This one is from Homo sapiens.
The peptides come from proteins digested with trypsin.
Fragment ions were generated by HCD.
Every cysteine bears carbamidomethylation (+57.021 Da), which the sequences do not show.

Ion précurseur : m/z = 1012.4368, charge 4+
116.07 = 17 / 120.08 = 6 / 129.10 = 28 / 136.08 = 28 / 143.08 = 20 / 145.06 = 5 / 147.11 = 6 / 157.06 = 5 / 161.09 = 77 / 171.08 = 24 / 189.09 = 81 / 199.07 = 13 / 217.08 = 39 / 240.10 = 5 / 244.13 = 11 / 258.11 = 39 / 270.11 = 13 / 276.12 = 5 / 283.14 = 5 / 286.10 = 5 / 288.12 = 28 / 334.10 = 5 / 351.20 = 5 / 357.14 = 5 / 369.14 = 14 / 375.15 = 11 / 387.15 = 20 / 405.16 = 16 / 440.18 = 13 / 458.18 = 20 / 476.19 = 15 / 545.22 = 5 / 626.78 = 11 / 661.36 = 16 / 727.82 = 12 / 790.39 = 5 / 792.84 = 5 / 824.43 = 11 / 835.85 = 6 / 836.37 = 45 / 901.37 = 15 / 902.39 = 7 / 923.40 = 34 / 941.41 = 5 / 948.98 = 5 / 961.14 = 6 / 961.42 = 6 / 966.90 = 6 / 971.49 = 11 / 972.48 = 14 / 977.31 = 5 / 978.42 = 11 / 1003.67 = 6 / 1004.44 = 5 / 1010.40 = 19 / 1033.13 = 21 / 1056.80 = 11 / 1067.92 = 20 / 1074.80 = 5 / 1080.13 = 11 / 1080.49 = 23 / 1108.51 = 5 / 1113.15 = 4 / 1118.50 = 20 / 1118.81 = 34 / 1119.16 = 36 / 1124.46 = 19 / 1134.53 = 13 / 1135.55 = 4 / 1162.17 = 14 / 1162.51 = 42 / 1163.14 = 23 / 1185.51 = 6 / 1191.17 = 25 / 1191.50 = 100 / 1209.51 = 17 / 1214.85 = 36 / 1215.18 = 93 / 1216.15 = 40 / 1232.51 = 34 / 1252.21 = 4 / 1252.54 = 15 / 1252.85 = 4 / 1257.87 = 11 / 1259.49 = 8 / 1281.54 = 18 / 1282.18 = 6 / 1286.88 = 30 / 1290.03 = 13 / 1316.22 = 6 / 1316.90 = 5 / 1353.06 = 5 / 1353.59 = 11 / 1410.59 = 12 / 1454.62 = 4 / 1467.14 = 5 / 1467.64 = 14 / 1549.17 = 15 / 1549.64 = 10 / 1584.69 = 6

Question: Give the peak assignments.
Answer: 120.08 = imm F | 129.10 = y(1)-18 | 136.08 = imm Y | 143.08 = internal AA | 147.11 = y(1) | 161.09 = a(2) | 171.08 = b(2)-18 | 189.09 = b(2) | 199.07 = internal SE-18 | 217.08 = internal SE | 244.13 = internal DK | 258.11 = b(3)-18 | 270.11 = internal SEA-18 | 276.12 = b(3) | 288.12 = internal SEA | 334.10 = internal SMD | 351.20 = y(3) | 387.15 = b(4)-18 | 405.16 = b(4) | 458.18 = b(5)-18 | 476.19 = b(5) | 545.22 = b(6)-18 | 626.78 = y(11)^2 | 727.82 = y(13)^2 | 835.85 = y(15)^2 | 836.37 = y(7) | 901.37 = y(16)^2 | 902.39 = y(24)^3 | 923.40 = y(8) | 966.90 = y(17)^2 | 978.42 = y(26)^3 | 1010.40 = y(18)^2 | 1067.92 = y(19)^2 | 1080.13 = y(29)^3 | 1118.50 = y(30)^3 | 1124.46 = y(20)^2 | 1162.17 = y(31)^3 | 1162.51 = y(31)^3 13C | 1191.17 = y(32)^3 | 1191.50 = y(32)^3 13C | 1209.51 = b(12)-18 | 1214.85 = y(33)^3 | 1215.18 = y(33)^3 13C | 1232.51 = y(22)^2 | 1252.54 = y(11) | 1257.87 = y(34)^3 | 1286.88 = y(35)^3 | 1353.06 = y(24)^2 | 1410.59 = y(25)^2 | 1454.62 = y(13) | 1467.14 = y(26)^2 | 1467.64 = y(26)^2 13C

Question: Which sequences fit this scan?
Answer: TSSEASMDAAYLDKISELDSMMSESDNSKSPCNNGFK
Confidence in the match: 0.99

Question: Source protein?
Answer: ORC ubiquitin ligase 1 (OBI1, Q5W0B1), residues 524 to 560.

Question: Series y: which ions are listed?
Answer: y1, y3, y7, y8, y11, y13, y15, y16, y17, y18, y19, y20, y22, y24, y25, y26, y29, y30, y31, y32, y33, y34 and y35.

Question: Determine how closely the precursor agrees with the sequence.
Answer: The expected m/z is 1012.4366, making the error +0.2 ppm.